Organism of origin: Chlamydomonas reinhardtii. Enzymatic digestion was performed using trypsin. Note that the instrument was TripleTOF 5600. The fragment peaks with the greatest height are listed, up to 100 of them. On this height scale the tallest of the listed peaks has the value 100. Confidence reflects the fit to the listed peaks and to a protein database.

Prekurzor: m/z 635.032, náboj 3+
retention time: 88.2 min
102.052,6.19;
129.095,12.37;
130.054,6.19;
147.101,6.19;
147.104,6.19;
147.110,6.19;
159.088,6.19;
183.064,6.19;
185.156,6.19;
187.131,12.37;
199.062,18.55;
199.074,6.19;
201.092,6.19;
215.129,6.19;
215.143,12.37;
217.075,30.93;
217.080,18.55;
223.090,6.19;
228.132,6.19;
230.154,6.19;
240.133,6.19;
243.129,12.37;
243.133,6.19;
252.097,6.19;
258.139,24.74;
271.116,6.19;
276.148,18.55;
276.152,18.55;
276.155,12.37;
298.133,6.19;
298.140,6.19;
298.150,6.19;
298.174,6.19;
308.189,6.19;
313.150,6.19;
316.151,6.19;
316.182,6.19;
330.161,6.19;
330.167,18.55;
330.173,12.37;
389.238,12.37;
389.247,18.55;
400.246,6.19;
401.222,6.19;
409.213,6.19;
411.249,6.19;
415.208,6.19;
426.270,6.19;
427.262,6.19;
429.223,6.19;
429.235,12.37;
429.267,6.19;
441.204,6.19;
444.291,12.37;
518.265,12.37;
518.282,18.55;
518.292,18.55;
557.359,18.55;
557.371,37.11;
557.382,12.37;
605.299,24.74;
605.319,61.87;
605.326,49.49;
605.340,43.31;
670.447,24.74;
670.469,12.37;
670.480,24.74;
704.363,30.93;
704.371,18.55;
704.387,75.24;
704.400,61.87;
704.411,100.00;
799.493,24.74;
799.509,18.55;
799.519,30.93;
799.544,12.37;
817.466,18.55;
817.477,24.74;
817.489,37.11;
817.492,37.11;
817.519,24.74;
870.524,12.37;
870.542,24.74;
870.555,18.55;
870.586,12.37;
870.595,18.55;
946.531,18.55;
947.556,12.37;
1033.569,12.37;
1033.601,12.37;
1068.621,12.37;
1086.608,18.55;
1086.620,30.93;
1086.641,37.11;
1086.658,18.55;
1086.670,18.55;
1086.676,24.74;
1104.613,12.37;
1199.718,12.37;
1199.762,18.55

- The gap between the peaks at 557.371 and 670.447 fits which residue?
  The interval measures 113.076 and matches leucine or isoleucine (L/I), residue mass 113.084.

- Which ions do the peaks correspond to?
  147.110 y1; 276.155 y2; 389.238 y3; 518.282 y4; 605.319 y5; 704.387 y6; 817.466 y7; 230.154 b2; 557.371 b5; 670.447 b6; 799.493 b7; 400.246 b7++; 870.524 b8; 1086.608 b10; 426.270 b4-H2O; 427.262 b4-NH3; 298.140 internal-VSE-H2O; 316.151 internal-VSE; 330.167 internal-SEL; 429.235 internal-SELV

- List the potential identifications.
  KTLTLLEASELVSEIEK, probability 99%